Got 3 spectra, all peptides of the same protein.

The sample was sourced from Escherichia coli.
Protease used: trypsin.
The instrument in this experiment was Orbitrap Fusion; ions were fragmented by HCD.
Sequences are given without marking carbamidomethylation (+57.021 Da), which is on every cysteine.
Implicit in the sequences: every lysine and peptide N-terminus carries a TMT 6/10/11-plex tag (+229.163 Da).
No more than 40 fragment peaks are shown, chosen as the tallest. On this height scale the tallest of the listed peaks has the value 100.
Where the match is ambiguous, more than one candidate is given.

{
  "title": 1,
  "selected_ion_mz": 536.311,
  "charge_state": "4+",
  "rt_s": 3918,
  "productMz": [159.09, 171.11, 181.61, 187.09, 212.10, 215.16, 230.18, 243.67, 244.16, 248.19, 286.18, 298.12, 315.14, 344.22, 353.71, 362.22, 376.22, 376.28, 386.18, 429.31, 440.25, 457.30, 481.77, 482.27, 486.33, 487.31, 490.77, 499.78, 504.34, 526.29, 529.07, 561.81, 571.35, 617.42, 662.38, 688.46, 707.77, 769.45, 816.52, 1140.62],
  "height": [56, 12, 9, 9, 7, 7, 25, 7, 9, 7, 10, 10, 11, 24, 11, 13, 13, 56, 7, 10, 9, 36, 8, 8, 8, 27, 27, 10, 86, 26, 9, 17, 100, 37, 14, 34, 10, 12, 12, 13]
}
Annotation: 376.28 (y1); 504.34 (y2); 617.42 (y3); 688.46 (y4); 816.52 (y5); 344.22 (b1); 457.30 (b2); 571.35 (b3); 769.45 (b5); 1140.62 (b9); 486.33 (y2-18); 487.31 (y2-17); 244.16 (y2-17^2); 429.31 (a2); 212.10 (NP internal); 159.09 (imm W)
Plausible peptides:
  NINPTQTAAWQALQK: 0.99

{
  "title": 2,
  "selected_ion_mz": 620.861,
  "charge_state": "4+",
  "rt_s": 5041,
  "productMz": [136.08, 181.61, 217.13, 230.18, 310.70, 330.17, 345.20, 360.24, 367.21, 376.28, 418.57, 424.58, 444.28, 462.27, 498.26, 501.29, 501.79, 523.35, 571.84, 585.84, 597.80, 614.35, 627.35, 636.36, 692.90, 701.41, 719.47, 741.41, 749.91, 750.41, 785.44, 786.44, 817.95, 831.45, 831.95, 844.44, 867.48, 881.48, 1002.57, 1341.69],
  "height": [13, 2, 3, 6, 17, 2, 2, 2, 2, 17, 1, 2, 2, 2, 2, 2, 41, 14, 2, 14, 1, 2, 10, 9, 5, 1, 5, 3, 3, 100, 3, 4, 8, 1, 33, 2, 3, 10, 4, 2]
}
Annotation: 376.28 (y1); 523.35 (y2); 310.70 (y3^2); 719.47 (y4); 360.24 (y4^2); 345.20 (b1); 444.28 (b4^2); 1002.57 (b5); 501.79 (b5^2); 585.84 (b7^2); 636.36 (b8^2); 692.90 (b9^2); 750.41 (b10^2); 831.95 (b11^2); 881.48 (b12^2); 627.35 (b8-18^2); 741.41 (b10-18^2); 136.08 (imm Y)
Plausible peptides:
  DQGKDPATLDYVVPFK: 0.99

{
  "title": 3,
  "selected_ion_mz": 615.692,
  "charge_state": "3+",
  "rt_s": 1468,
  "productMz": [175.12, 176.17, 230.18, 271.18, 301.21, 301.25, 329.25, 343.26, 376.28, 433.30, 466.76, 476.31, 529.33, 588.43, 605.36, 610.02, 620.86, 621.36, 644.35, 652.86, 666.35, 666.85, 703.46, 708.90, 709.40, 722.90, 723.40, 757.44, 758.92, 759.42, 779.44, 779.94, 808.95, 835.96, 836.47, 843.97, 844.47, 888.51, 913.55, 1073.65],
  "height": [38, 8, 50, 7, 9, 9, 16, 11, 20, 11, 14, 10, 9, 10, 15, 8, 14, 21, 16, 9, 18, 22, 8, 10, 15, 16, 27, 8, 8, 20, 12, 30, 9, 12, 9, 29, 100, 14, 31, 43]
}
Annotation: 175.12 (y1); 913.55 (y8); 620.86 (y11^2); 758.92 (y13^2); 329.25 (b1); 476.31 (b2); 605.36 (b3); 466.76 (b6^2); 666.35 (b10^2); 722.90 (b11^2); 779.44 (b12^2); 835.96 (b13^2); 271.18 (y2-17); 644.35 (b4-18); 301.25 (a1); 610.02 (prec-17^3); 621.36 (y11^2 iso1); 666.85 (b10^2 iso1); 723.40 (b11^2 iso1)
Plausible peptides:
  VFEGNRPTNSILLR: 0.99

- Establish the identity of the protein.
  Glucose-6-phosphate isomerase (pgi, P0A6T2).

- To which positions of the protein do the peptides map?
  NINPTQTAAWQALQK (3-17), DQGKDPATLDYVVPFK (446-461), VFEGNRPTNSILLR (462-475).

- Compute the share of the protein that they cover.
  Coverage: 45 of 549 residues, 8%.